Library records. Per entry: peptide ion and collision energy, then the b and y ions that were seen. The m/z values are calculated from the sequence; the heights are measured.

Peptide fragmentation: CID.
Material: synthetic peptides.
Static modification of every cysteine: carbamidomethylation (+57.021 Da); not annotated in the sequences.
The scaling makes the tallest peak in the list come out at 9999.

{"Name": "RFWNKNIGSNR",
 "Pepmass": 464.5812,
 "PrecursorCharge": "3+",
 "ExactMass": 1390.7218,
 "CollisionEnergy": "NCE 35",
 "ms2": [[175.119,280,"y1"],[188.601,10,"y3++"],[217.111,43,"y4++"],[245.632,79,"b3++"],[273.653,199,"y5++"],[289.162,112,"y2"],[304.177,807,"b2"],[330.675,282,"y6++"],[366.701,617,"b5++"],[376.194,776,"y3"],[394.722,405,"y7++"],[423.722,1322,"b6++"],[433.215,9999,"y4"],[451.744,492,"y8++"],[480.264,1472,"b7++"],[490.256,1448,"b3"],[508.775,234,"b8++"],[544.783,146,"y9++"],[546.299,5283,"y5"],[552.291,61,"b9++"],[604.299,2092,"b4"],[618.318,333,"y10++"],[660.342,3366,"y6"],[732.394,3086,"b5"],[788.437,107,"y7"],[846.437,75,"b6"],[902.480,13,"y8"],[959.521,11,"b7"],[1217.617,3,"b10"]]}

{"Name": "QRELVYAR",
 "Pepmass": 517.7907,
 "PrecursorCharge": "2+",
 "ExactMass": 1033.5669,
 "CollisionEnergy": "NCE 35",
 "ms2": [[175.119,5131,"y1"],[246.156,1280,"y2"],[254.648,26,"y4++"],[264.150,8,"b4++"],[285.167,1999,"b2"],[311.190,13,"y5++"],[395.216,148,"b6++"],[409.219,7001,"y3"],[414.210,1733,"b3"],[430.735,222,"b7++"],[453.761,1857,"y7++"],[508.288,5312,"y4"],[527.294,760,"b4"],[621.372,5434,"y5"],[626.362,5195,"b5"],[750.414,9999,"y6"],[789.425,4267,"b6"],[860.462,8197,"b7"],[906.516,9,"y7"]]}

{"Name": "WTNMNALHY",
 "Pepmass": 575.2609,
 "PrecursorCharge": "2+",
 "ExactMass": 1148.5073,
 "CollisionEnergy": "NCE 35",
 "ms2": [[182.081,470,"y1"],[252.134,40,"y4++"],[288.134,2719,"b2"],[309.156,15,"y5++"],[319.140,1986,"y2"],[402.177,658,"b3"],[432.224,1876,"y3"],[482.221,125,"y8++"],[484.724,5151,"b8++"],[503.261,1625,"y4"],[533.218,825,"b4"],[617.304,2690,"y5"],[647.261,504,"b5"],[718.298,404,"b6"],[748.345,1758,"y6"],[831.382,425,"b7"],[862.388,9999,"y7"],[963.435,1617,"y8"],[968.441,702,"b8"]]}

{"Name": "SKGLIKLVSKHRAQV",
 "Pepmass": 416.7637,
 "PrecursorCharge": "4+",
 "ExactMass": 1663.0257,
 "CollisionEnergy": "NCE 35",
 "ms2": [[118.086,2,"y1"],[137.081,3,"b3++"],[204.119,26,"y5+++"],[209.811,17,"b6+++"],[216.134,983,"b2"],[237.145,26,"y4++"],[246.145,45,"y2"],[247.506,233,"b7+++"],[250.166,26,"b5++"],[273.156,21,"b3"],[280.529,20,"b8+++"],[305.675,4326,"y5++"],[309.539,57,"b9+++"],[314.213,149,"b6++"],[317.182,103,"y3"],[346.545,1756,"y9+++"],[352.238,554,"b10+++"],[369.722,175,"y6++"],[370.755,557,"b7++"],[386.240,729,"b4"],[389.244,856,"y10+++"],[420.289,165,"b8++"],[426.938,304,"y11+++"],[449.958,227,"b12+++"],[462.772,2629,"y8++"],[463.805,691,"b9++"],[464.633,302,"y12+++"],[473.283,949,"y4"],[473.637,949,"b13+++"],[483.640,9999,"y13+++"],[499.324,1460,"b5"],[519.314,3481,"y9++"],[526.339,1155,"y14+++"],[527.853,1267,"b10++"],[583.362,874,"y10++"],[596.382,38,"b11++"],[610.342,2003,"y5"],[627.419,588,"b6"],[639.904,451,"y11++"],[674.433,9,"b12++"],[696.446,36,"y12++"],[724.957,126,"y13++"],[738.437,40,"y6"],[740.503,52,"b7"],[825.469,135,"y7"],[839.571,416,"b8"],[924.537,12,"y8"],[926.603,99,"b9"],[1037.621,2,"y9"],[1054.698,6,"b10"]]}

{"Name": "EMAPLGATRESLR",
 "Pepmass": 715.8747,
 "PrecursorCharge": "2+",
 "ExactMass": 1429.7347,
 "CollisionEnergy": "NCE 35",
 "ms2": [[261.090,302,"b2"],[288.203,209,"y2"],[332.127,118,"b3"],[375.235,1980,"y3"],[381.217,137,"y6++"],[429.180,122,"b4"],[445.246,554,"y8++"],[464.239,201,"b9++"],[504.278,934,"y4"],[542.264,3051,"b5"],[550.315,2507,"y10++"],[572.277,136,"b11++"],[585.833,1321,"y11++"],[599.286,363,"b6"],[651.353,9999,"y12++"],[660.379,687,"y5"],[670.323,782,"b7"],[761.426,167,"y6"],[771.371,207,"b8"],[832.464,124,"y7"],[889.485,234,"y8"],[927.472,493,"b9"],[1002.569,201,"y9"],[1056.514,1594,"b10"],[1099.622,435,"y10"],[1143.546,257,"b11"],[1170.659,63,"y11"],[1256.630,1994,"b12"],[1301.699,12,"y12"]]}

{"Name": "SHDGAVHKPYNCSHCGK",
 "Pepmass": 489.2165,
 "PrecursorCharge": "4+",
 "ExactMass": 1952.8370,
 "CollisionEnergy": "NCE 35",
 "ms2": [[147.113,21,"y1"],[182.586,7,"y3++"],[199.077,52,"b4++"],[204.134,161,"y2"],[225.098,2932,"b2"],[235.442,21,"b7+++"],[250.100,9,"y6+++"],[251.116,151,"y4++"],[278.140,64,"b8+++"],[284.130,15,"b6++"],[288.115,10,"y7+++"],[294.632,122,"y5++"],[310.491,36,"b9+++"],[340.125,640,"b3"],[352.659,827,"b7++"],[364.165,932,"y3"],[374.820,729,"y9+++"],[397.147,219,"b4"],[402.860,115,"b11+++"],[416.707,2478,"b8++"],[417.518,2575,"y10+++"],[431.668,333,"y7++"],[456.203,404,"b12+++"],[463.205,2126,"y11+++"],[465.233,138,"b9++"],[468.184,4030,"b5"],[496.227,235,"y12+++"],[501.224,953,"y4"],[513.200,170,"y8++"],[519.906,221,"y13+++"],[546.765,335,"b10++"],[561.726,9999,"y9++"],[567.252,1228,"b6"],[577.256,6572,"y15+++"],[584.244,297,"b15+++"],[588.256,1009,"y5"],[603.786,887,"b11++"],[625.774,1970,"y10++"],[683.802,226,"b12++"],[694.303,1509,"y11++"],[704.311,888,"b7"],[727.318,104,"b13++"],[743.838,378,"y12++"],[748.286,377,"y6"],[779.356,42,"y13++"],[807.867,60,"y14++"],[832.406,93,"b8"],[862.329,461,"y7"],[865.380,31,"y15++"],[904.373,11,"b16++"],[1025.393,90,"y8"],[1122.446,186,"y9"],[1250.541,5,"y10"]]}

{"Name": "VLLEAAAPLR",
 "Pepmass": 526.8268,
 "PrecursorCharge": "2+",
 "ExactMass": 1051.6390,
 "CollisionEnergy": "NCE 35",
 "ms2": [[175.119,639,"y1"],[213.160,3081,"b2"],[264.169,12,"y5++"],[288.203,193,"y2"],[326.244,1867,"b3"],[364.208,15,"y7++"],[385.256,9940,"y3"],[420.751,5571,"y8++"],[455.286,3510,"b4"],[456.293,9999,"y4"],[477.293,275,"y9++"],[597.361,6904,"b6"],[598.367,7348,"y6"],[668.398,6601,"b7"],[727.410,5205,"y7"],[765.451,98,"b8"],[840.494,7133,"y8"],[878.535,419,"b9"],[953.578,150,"y9"]]}